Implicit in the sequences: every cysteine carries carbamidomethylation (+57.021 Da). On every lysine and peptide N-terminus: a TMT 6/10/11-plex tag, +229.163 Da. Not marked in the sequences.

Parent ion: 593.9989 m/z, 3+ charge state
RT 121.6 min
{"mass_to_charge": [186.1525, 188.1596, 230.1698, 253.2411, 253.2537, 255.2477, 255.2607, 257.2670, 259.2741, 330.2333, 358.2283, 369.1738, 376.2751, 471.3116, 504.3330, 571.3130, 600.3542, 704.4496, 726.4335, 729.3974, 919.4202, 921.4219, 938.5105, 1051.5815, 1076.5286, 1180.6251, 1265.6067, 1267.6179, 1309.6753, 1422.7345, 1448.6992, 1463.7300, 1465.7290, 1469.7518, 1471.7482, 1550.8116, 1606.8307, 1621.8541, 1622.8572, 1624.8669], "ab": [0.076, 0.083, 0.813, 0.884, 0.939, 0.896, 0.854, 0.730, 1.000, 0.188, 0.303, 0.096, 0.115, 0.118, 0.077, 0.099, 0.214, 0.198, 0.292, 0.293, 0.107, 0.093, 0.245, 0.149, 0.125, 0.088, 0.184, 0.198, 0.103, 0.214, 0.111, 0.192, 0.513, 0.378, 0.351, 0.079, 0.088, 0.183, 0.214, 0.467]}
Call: QLEEIPDSLQK and a sodium ion in place of a proton (+21.982 Da), position not fixed by the fragments
Posterior probability: 0.90
Protein match: Vitellogenin (MGAL_10B083961, A0A8B6F3S5); Position in protein: 1416-1426; Precursor neutral mass: 1778.975 Da
Fragment ions: tag ion = 230.1698 | a1 = 330.2333 | b1 = 358.2283 | y1 = 376.2751 | b2 = 471.3116 | y2 = 504.3330 | b3 = 600.3542 | y4 = 704.4496 | b4 = 729.3974 | y6 = 938.5105 | y8 = 1180.6251 | y9 = 1309.6753

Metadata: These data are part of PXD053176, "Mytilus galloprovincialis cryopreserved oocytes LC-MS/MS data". Origin (species): Mytilus galloprovincialis. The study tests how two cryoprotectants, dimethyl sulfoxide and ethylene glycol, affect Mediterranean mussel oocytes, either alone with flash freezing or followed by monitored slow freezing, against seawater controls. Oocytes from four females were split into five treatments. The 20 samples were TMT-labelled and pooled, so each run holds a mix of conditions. Sample details: material: oocytes; multiplexed conditions: seawater control, DMSO 1.5 M, ethylene glycol 1.5 M, each cryoprotectant with flash freezing or monitored slow freezing; fraction: 3. Peptides were produced with trypsin as the protease. Instrument = LTQ Orbitrap Elite.